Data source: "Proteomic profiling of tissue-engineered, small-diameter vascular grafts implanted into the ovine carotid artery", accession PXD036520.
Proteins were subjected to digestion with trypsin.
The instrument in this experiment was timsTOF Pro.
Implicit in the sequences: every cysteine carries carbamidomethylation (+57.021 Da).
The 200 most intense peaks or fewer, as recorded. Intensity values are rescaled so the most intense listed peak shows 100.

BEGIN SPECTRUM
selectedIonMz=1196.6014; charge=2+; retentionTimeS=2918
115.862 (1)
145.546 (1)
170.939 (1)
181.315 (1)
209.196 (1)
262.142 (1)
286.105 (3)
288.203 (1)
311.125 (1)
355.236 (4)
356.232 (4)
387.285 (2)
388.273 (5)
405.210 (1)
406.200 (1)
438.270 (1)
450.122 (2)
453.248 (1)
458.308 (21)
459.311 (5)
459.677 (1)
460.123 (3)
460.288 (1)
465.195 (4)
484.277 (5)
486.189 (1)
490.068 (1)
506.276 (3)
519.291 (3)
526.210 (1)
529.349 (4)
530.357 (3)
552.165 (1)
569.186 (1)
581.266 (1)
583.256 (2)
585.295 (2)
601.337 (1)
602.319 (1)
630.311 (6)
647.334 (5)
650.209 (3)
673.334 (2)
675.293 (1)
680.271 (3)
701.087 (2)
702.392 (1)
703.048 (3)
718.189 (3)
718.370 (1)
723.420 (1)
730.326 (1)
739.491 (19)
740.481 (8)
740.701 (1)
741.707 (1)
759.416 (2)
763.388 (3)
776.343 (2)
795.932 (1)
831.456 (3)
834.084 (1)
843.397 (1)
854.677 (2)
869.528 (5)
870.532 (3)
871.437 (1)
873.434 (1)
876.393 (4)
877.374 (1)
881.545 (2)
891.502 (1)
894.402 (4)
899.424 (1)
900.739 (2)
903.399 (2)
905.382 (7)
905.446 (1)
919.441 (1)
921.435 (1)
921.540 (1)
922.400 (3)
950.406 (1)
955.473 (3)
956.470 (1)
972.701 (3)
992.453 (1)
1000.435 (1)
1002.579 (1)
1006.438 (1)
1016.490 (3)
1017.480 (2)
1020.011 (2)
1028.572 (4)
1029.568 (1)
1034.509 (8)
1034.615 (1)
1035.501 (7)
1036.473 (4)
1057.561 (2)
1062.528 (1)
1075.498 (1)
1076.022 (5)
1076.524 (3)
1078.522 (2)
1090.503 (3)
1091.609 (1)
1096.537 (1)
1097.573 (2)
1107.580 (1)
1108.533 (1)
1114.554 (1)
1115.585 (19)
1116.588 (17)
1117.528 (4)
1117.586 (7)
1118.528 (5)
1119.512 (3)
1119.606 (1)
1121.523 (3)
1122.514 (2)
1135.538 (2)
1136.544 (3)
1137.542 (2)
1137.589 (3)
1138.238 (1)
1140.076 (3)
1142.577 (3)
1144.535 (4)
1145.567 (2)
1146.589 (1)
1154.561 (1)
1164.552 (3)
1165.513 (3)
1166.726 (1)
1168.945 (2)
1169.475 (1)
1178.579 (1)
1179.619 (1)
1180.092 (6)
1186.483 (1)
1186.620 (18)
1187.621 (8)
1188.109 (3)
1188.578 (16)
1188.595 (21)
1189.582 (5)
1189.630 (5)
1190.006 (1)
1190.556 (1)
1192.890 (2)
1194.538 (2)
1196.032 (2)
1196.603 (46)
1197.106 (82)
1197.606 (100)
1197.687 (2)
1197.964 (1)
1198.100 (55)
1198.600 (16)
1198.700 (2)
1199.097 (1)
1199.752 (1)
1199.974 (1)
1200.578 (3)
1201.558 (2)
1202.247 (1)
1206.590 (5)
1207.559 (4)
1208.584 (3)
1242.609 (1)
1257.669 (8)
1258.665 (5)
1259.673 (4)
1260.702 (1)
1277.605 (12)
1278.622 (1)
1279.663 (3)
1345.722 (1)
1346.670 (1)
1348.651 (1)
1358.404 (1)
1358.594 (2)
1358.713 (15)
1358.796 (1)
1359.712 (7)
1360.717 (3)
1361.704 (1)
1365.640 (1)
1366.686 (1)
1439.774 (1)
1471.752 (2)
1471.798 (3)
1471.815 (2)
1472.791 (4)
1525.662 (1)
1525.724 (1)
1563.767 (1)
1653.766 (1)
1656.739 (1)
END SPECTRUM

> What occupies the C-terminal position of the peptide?
Arginine (R).

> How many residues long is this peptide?
Its length is 21 residues.

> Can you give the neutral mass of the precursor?
It comes to 2391.188 Da, via (m/z − 1.00728) × 2.

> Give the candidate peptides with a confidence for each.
{"LQLEYCNLTAASCEPLAAVLR": "almost certain, 99%"}

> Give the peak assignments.
288.203	y2
458.308	y4
529.349	y5
739.491	y7
1028.572	y9
1115.585	y10
1186.620	y11
1257.669	y12
1358.713	y13
1471.798	y14
873.434	y16^2+
1076.022	y19^2+
1140.076	y20^2+
355.236	b3
484.277	b4
647.334	b5
1034.509	b8
1135.538	b9
1206.590	b10
1277.605	b11
1097.573	y10-18
585.295	y11-17^2+
630.311	b5-17
903.399	b7-18
1016.490	b8-18
1017.480	b8-17
1117.528	b9-18
1118.528	b9-17
1188.578	b10-18
1346.670	b12-18
1196.603	precursor^2+
406.200	internal LEY
459.311	y4 isotope
1029.568	y9 isotope
1076.524	y19^2+ isotope
1116.588	y10 isotope
1117.586	y10 2nd isotope
1136.544	b9 isotope
1137.542	b9 2nd isotope
1187.621	y11 isotope
1189.582	b10-18 isotope
1197.106	precursor^2+ isotope
1197.606	precursor^2+ 2nd isotope
1198.100	precursor^2+ 3rd isotope
1258.665	y12 isotope
1259.673	y12 2nd isotope
1359.712	y13 isotope
1360.717	y13 2nd isotope
1472.791	y14 isotope

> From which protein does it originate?
Ribonuclease/angiogenin inhibitor 1 (RNH1, A0AC11CXZ0), residues 201 to 221; number of other genes with the same peptide: 1.

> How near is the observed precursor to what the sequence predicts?
Theoretical m/z 1196.6036; mass error -1.8 ppm.